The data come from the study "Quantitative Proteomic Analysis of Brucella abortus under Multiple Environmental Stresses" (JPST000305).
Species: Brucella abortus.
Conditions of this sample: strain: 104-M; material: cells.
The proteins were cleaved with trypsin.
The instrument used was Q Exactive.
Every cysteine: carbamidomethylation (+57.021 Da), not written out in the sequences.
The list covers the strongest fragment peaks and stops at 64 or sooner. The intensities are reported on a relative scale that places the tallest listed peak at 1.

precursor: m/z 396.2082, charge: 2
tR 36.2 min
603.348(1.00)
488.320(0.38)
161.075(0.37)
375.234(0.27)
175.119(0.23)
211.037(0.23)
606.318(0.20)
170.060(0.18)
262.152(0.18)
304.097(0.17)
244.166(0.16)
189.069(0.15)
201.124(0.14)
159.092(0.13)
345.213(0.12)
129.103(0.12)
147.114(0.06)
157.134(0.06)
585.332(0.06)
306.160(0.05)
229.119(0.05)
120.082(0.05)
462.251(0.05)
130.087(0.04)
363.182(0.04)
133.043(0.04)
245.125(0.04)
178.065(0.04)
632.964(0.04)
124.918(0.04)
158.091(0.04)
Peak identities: y1-NH3 158.09, a2 161.08, y1 175.12, b2 189.07, int IS 201.12, int DL 229.12, y2-NH3 245.13, y2 262.15, b3 304.10, y3 375.23, y4 488.32, y5-H2O 585.33, y5 603.35
Candidate sequences:
- GMDLISR (99%)
Modified residues: none; Elemental formula: C32H58N10O11S; Calculated monoisotopic mass: 790.4007 Da; Mass error: +1.4 ppm; Matched intensity: 65%; Cleavages seen: 5 of 6; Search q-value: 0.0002; Protein: diguanylate cyclase (BruAb2_0614, Q578A9); Residues: 362-368; Taxon: Brucella abortus